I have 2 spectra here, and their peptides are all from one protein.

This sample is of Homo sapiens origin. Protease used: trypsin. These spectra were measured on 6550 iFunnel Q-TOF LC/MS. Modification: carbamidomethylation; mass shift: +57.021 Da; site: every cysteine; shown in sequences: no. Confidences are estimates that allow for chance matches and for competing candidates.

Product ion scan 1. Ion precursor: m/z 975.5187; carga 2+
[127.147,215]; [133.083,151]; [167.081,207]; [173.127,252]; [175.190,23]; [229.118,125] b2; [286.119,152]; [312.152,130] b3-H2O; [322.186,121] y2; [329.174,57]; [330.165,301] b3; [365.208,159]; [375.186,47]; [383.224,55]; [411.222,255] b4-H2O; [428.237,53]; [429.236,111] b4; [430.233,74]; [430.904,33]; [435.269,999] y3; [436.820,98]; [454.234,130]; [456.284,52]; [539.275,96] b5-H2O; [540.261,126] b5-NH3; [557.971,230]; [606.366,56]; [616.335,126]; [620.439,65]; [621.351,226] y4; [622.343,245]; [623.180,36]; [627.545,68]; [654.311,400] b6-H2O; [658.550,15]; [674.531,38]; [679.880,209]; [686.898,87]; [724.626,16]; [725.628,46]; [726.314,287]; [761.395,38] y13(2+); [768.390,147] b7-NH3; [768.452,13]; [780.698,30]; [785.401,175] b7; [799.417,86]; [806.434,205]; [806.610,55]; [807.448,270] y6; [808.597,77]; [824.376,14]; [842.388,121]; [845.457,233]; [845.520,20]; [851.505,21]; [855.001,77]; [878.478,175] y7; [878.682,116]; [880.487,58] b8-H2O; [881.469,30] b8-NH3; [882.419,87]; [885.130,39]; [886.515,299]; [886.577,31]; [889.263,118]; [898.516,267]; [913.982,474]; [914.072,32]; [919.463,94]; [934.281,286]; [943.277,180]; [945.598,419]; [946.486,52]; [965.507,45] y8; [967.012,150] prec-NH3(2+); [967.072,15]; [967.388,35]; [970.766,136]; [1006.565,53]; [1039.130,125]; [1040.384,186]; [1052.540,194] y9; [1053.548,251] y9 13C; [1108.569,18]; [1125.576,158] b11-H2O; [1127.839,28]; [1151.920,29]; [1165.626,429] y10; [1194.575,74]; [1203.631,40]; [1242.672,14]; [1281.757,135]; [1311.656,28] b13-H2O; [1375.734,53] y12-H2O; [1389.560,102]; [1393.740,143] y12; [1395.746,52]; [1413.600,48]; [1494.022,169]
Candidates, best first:
1. EVTVQDLLSSASVWLFR (99%)

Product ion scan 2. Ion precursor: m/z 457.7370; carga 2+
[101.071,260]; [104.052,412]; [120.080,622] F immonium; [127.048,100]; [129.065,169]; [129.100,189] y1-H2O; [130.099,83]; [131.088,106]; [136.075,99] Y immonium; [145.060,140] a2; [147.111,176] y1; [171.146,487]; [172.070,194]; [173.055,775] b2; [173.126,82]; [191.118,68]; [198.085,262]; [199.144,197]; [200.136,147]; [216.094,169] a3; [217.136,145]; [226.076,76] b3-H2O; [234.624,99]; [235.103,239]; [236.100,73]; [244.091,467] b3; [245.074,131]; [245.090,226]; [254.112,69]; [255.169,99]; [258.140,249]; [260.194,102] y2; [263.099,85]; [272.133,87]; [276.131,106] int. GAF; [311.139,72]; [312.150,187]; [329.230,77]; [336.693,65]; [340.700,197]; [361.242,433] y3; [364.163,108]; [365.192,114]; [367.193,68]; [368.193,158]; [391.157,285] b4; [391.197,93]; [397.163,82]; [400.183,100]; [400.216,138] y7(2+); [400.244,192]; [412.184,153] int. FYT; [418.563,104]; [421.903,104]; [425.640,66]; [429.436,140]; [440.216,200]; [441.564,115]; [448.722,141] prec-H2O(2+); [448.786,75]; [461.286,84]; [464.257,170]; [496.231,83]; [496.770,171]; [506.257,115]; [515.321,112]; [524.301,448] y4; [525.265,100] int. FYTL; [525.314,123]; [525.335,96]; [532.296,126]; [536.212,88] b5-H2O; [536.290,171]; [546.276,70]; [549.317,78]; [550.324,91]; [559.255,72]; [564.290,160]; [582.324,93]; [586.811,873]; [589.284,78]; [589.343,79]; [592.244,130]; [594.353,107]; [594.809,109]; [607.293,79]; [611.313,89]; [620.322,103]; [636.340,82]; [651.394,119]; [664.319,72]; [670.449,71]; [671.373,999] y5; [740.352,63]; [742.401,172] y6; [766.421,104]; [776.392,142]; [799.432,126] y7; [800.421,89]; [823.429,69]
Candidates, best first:
1. DGAFYTLK (90%)

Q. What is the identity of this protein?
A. UDP-glucuronosyltransferase 1A1 (UGT1A1, P22309).

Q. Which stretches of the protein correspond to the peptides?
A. DGAFYTLK (70-77), EVTVQDLLSSASVWLFR (241-257).

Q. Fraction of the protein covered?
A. They cover 25 of 533 residues (5%).